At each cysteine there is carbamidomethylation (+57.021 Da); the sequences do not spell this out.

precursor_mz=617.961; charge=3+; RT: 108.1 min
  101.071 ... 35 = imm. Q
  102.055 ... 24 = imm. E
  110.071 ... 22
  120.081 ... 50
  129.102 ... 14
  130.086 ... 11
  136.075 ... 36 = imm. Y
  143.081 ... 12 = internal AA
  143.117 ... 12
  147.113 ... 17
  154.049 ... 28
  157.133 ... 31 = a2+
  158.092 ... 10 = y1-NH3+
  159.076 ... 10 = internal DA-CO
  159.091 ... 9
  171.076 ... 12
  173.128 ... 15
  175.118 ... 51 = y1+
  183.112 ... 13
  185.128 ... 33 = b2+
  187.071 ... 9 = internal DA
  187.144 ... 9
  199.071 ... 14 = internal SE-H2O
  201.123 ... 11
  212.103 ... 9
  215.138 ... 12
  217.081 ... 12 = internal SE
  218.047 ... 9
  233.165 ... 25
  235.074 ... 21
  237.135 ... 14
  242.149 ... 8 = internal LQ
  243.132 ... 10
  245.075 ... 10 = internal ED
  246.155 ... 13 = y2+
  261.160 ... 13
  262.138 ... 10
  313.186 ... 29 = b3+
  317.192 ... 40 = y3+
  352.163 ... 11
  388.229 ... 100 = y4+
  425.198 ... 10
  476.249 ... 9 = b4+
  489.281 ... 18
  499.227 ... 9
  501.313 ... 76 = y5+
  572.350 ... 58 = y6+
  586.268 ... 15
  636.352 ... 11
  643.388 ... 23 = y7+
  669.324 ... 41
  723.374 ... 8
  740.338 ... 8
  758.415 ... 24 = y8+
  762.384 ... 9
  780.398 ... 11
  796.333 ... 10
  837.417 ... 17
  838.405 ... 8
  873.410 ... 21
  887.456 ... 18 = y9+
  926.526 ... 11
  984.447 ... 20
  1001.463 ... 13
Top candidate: ALQYGSESEEDAALAAAR [firm]
Modified residues: none
Molecular formula: C77H122N22O31
Calculated monoisotopic mass: 1850.8646 Da
Share of listed intensity explained: 53%
Bonds covered: 12 of 17
From protein: Protein polybromo-1 (PBRM1, Q86U86)
Location: 348-365
Organism: Homo sapiens

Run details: The sample material stems from Homo sapiens. The sample: material: colorectal tissue, microdissected cells (FFPE); clinical group: cancer. Ions fragmented via HCD.